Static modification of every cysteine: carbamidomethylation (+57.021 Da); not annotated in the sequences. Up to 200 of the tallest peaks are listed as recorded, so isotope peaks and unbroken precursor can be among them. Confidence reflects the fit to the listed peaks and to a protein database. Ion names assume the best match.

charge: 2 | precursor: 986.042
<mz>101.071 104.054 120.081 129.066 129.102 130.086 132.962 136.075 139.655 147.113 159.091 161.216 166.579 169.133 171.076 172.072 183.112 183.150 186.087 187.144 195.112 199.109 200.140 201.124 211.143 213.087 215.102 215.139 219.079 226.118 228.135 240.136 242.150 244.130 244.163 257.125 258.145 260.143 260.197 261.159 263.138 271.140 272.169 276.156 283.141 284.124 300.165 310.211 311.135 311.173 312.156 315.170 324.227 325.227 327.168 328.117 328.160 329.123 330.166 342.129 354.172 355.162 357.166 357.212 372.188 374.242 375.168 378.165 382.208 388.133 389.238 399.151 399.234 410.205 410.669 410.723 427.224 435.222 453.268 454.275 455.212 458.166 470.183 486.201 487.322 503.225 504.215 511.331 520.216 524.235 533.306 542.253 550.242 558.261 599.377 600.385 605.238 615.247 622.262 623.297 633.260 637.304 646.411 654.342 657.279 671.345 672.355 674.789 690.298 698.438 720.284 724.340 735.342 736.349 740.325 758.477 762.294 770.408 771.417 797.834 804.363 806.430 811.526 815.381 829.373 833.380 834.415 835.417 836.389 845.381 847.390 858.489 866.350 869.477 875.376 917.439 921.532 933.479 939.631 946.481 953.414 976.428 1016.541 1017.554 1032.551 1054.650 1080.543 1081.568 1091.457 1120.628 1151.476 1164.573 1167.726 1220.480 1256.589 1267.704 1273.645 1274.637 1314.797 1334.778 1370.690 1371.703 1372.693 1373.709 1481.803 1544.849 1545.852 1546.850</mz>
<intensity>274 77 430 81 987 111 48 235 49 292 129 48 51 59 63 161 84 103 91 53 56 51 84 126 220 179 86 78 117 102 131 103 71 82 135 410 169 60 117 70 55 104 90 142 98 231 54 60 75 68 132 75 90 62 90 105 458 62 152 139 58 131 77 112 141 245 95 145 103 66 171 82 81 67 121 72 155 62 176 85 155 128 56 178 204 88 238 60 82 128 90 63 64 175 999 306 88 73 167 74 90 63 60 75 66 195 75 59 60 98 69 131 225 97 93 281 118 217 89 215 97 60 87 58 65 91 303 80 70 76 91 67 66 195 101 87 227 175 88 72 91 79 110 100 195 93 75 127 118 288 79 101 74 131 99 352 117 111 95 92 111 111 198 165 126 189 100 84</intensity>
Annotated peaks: 101.071 = a2, 120.081 = imm. F, 129.066 = b2, 129.102 = y1-H2O, 130.086 = y1-NH3, 147.113 = y1, 257.125 = b3, 258.145 = y2-H2O, 276.156 = y2, 300.165 = a4, 310.211 = int. LVP, 311.135 = b4-NH3, 324.227 = int. PLL, 328.160 = b4, 357.212 = int. IN(+0.98)K, 389.238 = y3, 399.234 = a5, 410.205 = b5-NH3, 427.224 = b5, 453.268 = int. PLLE, 454.275 = int. PLLE iso1, 542.253 = b6, 599.377 = y5, 600.385 = y5 iso1, 657.279 = b7, 698.438 = y6, 804.363 = b8, 811.526 = y7, 917.439 = b9, 939.631 = y8, 1054.650 = y9, 1167.726 = y10, 1273.645 = b12, 1274.637 = b12 iso1, 1314.797 = y11, 1372.693 = b13, 1544.849 = y13, 1545.852 = y13 iso1, 1546.850 = y13 iso2
Possible identities:
  AGQAVDDFIN(+0.98)KLVPLLEK - 99%
Modified residues: deamidation on N10
Matched intensity: 34%
Precursor neutral mass: 1970.069 Da

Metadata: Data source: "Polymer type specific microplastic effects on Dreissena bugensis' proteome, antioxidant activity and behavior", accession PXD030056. The sample was sourced from Dreissena rostriformis bugensis. The sample: material: digestive gland. Peptides were generated by digestion with trypsin. Acquisition was done on Q Exactive HF-X.